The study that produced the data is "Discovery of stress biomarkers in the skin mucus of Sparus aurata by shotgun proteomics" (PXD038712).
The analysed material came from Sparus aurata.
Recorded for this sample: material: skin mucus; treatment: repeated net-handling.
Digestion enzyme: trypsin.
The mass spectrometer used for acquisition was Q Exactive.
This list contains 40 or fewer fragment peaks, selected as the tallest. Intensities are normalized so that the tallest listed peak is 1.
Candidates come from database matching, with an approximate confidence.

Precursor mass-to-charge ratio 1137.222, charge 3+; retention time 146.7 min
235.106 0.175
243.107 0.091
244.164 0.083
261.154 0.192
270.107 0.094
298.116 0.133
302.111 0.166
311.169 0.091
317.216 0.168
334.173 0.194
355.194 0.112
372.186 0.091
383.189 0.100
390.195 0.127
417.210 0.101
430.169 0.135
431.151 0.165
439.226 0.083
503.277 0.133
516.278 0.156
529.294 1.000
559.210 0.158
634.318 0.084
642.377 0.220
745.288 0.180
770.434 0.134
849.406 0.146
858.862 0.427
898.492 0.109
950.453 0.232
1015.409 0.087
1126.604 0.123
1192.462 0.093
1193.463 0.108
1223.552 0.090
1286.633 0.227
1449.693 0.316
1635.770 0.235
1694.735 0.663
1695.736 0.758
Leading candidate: YAVLSITEGC(cam)EPVNQLWYC(cam)DLQQLPDGIK
How sure: 90%
Mods: carbamidomethylation on C10 and carbamidomethylation on C19 | Precursor neutral mass: 3408.644 Da
Labelled peaks:
235.106 0.175 = b2
243.107 0.091 = none
244.164 0.083 = none
261.154 0.192 = none
270.107 0.094 = internal PDG
298.116 0.133 = none
302.111 0.166 = none
311.169 0.091 = internal PVN
317.216 0.168 = y3
334.173 0.194 = b3
355.194 0.112 = none
372.186 0.091 = none
383.189 0.100 = internal LPDG
390.195 0.127 = none
417.210 0.101 = none
430.169 0.135 = none
431.151 0.165 = none
439.226 0.083 = internal PVNQ
503.277 0.133 = none
516.278 0.156 = b5-H2O
529.294 1.000 = y5
559.210 0.158 = none
634.318 0.084 = none
642.377 0.220 = y6
745.288 0.180 = none
770.434 0.134 = y7
849.406 0.146 = none
858.862 0.427 = none
898.492 0.109 = y8
950.453 0.232 = none
1015.409 0.087 = none
1126.604 0.123 = y10
1192.462 0.093 = none
1193.463 0.108 = none
1223.552 0.090 = b11
1286.633 0.227 = y11
1449.693 0.316 = y12
1635.770 0.235 = y13
1694.735 0.663 = none
1695.736 0.758 = none